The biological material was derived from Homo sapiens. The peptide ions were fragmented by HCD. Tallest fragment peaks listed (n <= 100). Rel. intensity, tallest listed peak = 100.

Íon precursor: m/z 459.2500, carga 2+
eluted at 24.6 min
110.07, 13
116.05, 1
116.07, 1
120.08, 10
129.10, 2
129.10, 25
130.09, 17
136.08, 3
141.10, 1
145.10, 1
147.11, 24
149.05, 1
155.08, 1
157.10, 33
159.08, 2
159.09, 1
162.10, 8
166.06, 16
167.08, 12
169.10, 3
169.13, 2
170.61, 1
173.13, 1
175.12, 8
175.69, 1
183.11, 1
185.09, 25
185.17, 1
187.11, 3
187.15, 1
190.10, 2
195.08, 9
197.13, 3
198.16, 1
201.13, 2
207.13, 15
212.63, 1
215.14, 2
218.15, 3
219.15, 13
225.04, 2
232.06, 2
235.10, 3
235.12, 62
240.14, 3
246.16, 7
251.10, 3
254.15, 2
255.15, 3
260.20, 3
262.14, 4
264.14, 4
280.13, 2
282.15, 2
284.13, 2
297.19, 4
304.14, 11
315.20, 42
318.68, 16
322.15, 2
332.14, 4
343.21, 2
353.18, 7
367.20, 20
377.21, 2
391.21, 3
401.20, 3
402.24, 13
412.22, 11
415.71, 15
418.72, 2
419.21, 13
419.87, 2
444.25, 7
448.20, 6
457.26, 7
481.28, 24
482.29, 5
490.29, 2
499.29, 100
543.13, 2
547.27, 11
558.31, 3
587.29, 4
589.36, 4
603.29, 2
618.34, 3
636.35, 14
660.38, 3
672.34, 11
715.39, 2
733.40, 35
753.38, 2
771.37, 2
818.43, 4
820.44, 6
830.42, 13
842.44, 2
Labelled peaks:
110.07	imm. H
129.10	y1-H2O
130.09	y1-NH3
141.10	int PA-CO
147.11	y1
157.10	a2
167.08	b2-H2O
169.10	int PA
185.09	b2
201.13	y2-NH3
207.13	int PH-CO
218.15	y2
235.12	int PH
254.15	a3
264.14	b3-H2O
282.15	b3
297.19	y3-H2O
304.14	int SPH-H2O
315.20	y3
318.68	y6²⁺
322.15	int SPH
353.18	int PSPA
367.20	y7²⁺
391.21	a4
401.20	b4-H2O
402.24	y4
419.21	b4
481.28	y5-H2O
499.29	y5
587.29	int PHPSPA
603.29	b6
618.34	y6-H2O
636.35	y6
715.39	y7-H2O
733.40	y7
771.37	b8
820.44	y8
Candidate peptides:
  PSPHPSPAK [high, 99%]
Modified residues: none
Elemental formula: C41H64N12O12
Bond coverage: 8 of 8
Protein match: Etoposide-induced protein 2.4 homolog (EI24, O14681)
Residues: 325-333
Species: Homo sapiens
Residues whose order the peaks leave open: none